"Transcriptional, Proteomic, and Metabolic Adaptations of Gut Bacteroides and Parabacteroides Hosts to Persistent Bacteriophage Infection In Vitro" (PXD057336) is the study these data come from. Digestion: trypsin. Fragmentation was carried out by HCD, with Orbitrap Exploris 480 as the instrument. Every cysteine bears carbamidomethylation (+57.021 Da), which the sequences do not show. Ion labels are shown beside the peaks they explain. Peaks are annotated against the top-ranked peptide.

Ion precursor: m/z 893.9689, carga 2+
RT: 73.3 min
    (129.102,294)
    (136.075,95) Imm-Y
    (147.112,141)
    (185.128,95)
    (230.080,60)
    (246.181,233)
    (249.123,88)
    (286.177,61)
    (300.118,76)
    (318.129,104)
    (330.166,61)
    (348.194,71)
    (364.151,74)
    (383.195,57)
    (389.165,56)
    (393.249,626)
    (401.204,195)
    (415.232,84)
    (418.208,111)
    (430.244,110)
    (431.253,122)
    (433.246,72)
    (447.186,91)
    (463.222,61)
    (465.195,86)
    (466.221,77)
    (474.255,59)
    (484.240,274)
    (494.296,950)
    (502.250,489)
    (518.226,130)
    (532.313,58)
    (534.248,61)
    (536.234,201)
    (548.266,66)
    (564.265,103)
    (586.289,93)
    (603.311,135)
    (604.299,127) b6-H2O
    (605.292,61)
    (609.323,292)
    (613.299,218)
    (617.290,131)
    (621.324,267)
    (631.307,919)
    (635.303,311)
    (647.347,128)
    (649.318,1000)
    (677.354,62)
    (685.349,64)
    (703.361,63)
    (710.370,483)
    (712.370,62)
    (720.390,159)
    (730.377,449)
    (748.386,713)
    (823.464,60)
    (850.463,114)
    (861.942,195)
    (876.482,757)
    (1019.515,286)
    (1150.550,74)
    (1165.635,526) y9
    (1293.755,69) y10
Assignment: YAAGMKPLTYLQFQR
Match confidence: tentative